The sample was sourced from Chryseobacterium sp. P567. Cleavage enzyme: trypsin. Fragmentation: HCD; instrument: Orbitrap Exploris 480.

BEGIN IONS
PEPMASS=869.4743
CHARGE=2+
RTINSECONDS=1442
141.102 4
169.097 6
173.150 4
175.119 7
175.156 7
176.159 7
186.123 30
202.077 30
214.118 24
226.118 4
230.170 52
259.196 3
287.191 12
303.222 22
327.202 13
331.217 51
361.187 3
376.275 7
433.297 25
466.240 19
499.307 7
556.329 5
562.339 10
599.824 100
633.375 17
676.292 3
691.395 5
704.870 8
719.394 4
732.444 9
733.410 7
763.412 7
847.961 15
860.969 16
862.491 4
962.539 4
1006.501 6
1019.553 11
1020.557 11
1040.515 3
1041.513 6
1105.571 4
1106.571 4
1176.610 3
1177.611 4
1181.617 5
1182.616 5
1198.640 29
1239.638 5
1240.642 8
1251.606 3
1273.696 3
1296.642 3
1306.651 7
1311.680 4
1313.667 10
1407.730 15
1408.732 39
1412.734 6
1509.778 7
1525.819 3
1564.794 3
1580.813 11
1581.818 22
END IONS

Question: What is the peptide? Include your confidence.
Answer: [TMT6plex]-TPAGYGTEVAEGK[TMT6plex] - confident, 99%

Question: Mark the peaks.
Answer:
- y1, 376.275
- y2, 433.297
- y3, 562.339
- y4, 633.375
- y5, 732.444
- y7, 962.539
- y8, 1019.553
- y9, 1182.616
- y10, 1239.638
- y12, 1407.730
- b1, 331.217
- b3, 499.307
- b4, 556.329
- b5, 719.394
- b8, 1006.501
- b9, 1105.571
- b10, 1176.610
- a1, 303.222
- a5, 691.395
- int. PAG, 226.118
- tag ion, 230.170
- y8 M+1, 1020.557
- b9 M+1, 1106.571
- b10 M+1, 1177.611
- y10 M+1, 1240.642